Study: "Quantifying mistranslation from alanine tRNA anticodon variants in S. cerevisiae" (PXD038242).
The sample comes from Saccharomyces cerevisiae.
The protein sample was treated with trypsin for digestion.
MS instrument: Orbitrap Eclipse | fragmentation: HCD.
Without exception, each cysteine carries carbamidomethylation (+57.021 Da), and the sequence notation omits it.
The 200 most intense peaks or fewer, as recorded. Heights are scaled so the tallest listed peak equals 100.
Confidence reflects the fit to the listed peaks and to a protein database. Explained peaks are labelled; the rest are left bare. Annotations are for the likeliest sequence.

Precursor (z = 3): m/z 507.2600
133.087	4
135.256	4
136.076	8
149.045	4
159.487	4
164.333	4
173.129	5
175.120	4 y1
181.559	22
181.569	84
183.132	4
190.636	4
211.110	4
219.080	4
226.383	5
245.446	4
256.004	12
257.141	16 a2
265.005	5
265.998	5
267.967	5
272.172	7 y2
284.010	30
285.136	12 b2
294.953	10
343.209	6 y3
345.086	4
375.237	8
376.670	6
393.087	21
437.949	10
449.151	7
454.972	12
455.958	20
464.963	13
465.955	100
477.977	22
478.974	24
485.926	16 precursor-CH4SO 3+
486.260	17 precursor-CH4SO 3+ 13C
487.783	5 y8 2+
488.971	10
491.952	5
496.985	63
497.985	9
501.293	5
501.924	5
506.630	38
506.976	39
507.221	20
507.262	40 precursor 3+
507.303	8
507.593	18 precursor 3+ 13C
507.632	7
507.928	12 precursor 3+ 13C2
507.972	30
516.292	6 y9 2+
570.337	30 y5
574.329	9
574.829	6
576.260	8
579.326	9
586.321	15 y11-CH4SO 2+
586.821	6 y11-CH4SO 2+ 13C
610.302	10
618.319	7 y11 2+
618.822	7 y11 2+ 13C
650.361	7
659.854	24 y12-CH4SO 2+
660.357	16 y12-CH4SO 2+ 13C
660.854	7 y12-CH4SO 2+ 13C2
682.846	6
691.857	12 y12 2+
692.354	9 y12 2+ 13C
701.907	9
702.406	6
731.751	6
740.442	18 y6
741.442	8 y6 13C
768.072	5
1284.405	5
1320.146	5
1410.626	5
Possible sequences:
1. HFGM(ox)GPHK(ac)GK(ac)APR: 40%
2. something unlisted: 60%
Precursor neutral mass: 1518.758 Da